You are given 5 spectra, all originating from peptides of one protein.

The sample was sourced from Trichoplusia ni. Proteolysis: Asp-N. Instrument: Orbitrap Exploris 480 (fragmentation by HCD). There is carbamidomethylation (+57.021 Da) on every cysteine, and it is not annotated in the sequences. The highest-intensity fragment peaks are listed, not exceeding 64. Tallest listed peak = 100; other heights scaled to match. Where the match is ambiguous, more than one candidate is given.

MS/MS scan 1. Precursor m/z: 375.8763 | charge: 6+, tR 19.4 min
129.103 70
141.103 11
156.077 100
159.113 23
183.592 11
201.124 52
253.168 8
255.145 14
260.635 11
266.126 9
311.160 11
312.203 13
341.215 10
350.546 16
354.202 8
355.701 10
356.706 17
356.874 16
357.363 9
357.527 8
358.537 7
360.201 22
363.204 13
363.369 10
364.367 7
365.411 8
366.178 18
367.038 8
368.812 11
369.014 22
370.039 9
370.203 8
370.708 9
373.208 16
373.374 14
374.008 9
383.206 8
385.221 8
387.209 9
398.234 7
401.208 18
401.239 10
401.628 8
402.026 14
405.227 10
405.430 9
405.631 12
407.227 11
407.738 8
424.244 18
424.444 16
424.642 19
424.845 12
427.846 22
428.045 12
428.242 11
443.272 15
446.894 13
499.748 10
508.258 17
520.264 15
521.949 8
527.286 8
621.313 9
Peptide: DLRTGKKIHSVKEHTHQVH
Estimated probability: 99%
Labelled peaks:
156.077: y1
255.145: y2
383.206: y3
520.264: y4
260.635: y4++
621.313: y5
311.160: y5++
508.258: y8++
401.208: y10+++
446.894: y11+++
527.286: y13+++
356.706: y18^6
385.221: b3
350.546: b9+++
366.178: y3-NH3
183.592: y3-NH3++
499.748: y8-NH3++
201.124: a2
443.272: internal RTGK
356.874: y18^6 13C

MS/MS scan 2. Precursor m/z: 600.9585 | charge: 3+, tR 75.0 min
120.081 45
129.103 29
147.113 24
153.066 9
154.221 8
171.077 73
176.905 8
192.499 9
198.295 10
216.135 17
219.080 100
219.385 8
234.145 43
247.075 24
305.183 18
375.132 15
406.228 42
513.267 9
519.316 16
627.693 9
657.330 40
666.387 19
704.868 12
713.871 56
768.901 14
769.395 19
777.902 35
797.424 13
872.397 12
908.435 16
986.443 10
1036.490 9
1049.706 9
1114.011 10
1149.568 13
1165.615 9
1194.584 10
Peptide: DMQLSRDGTMFITASK
Estimated probability: 99%
Labelled peaks:
147.113: y1
234.145: y2
305.183: y3
406.228: y4
519.316: y5
666.387: y6
797.424: y7
657.330: y12++
713.871: y13++
777.902: y14++
247.075: b2
375.132: b3
129.103: y1-H2O
216.135: y2-H2O
704.868: y13-H2O++
768.901: y14-H2O++
769.395: y14-NH3++
986.443: b9-H2O
219.080: a2
120.081: immonium F

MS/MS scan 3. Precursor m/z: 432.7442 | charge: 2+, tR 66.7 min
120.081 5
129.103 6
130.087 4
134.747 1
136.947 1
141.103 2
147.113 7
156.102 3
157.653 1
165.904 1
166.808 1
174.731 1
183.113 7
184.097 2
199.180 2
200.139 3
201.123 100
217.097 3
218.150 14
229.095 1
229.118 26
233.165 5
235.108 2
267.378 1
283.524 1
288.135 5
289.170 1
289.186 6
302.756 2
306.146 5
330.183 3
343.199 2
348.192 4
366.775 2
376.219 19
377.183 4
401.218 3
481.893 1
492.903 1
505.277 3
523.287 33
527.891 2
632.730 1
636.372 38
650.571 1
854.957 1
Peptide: DLLFSAAK
Estimated probability: 99%
Labelled peaks:
147.113: y1
218.150: y2
289.186: y3
376.219: y4
523.287: y5
636.372: y6
229.118: b2
129.103: y1-H2O
130.087: y1-NH3
200.139: y2-H2O
505.277: y5-H2O
201.123: a2
217.097: internal FS-H2O
235.108: internal FS
288.135: internal FSA-H2O
306.146: internal FSA
330.183: internal LFS-H2O
348.192: internal LFS
377.183: internal FSAA
120.081: immonium F

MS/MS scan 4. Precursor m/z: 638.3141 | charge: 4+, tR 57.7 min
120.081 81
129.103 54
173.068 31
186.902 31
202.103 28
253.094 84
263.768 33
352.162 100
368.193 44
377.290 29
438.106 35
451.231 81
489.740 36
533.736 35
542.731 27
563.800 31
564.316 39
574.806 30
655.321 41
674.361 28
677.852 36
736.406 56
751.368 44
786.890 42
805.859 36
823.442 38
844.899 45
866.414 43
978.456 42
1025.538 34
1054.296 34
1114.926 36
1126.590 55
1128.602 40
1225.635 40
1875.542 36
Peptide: DHVVLGGGQDAM(ox)EVTTTSTRQGKF
Estimated probability: 99%
Labelled peaks:
736.406: y6
823.442: y7
1025.538: y9
1126.590: y10
563.800: y10++
677.852: y12++
751.368: y13++
786.890: y14++
253.094: b2
352.162: b3
451.231: b4
564.316: b5
368.193: b8++
978.456: b10
489.740: b10++
120.081: immonium F

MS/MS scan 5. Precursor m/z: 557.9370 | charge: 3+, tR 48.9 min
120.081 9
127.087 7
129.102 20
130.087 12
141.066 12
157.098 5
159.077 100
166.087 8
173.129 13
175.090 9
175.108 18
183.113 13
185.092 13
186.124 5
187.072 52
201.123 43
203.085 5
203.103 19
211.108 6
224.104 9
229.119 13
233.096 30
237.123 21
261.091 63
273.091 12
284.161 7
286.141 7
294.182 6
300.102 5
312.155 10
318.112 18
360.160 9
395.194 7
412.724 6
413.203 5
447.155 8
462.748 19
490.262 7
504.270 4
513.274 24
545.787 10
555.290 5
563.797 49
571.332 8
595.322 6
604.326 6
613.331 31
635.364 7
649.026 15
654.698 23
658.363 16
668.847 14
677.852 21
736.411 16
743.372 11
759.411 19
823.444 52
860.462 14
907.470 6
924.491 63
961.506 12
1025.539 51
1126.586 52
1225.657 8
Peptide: DAMEVTTTSTRQGKF
Estimated probability: 99%
Labelled peaks:
166.087: y1
294.182: y2
635.364: y5
736.411: y6
823.444: y7
924.491: y8
462.748: y8++
1025.539: y9
513.274: y9++
1126.586: y10
563.797: y10++
1225.657: y11
613.331: y11++
677.852: y12++
743.372: y13++
187.072: b2
318.112: b3
447.155: b4
907.470: y8-NH3
504.270: y9-H2O++
604.326: y11-H2O++
668.847: y12-H2O++
300.102: b3-H2O
159.077: a2
173.129: internal VT-CO
175.090: internal AM-CO
175.108: internal TT-CO
183.113: internal VT-H2O
185.092: internal TT-H2O
186.124: internal GK
201.123: internal VT
203.085: internal AM
203.103: internal TT
211.108: internal EV-H2O
229.119: internal EV
233.096: internal ME-CO
261.091: internal ME
360.160: internal MEV
120.081: immonium F

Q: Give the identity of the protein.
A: Eukaryotic translation initiation factor 3 subunit I (LOC113494477, A0A7E5VK21).

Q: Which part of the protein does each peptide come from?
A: DLLFSAAK (23-30), DLRTGKKIHSVKEHTHQVH (175-193), DMQLSRDGTMFITASK (194-209), DHVVLGGGQDAMEVTTTSTRQGKF (243-266), DAMEVTTTSTRQGKF (252-266).

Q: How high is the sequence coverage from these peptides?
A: covered=67; length=329 residues; coverage=20%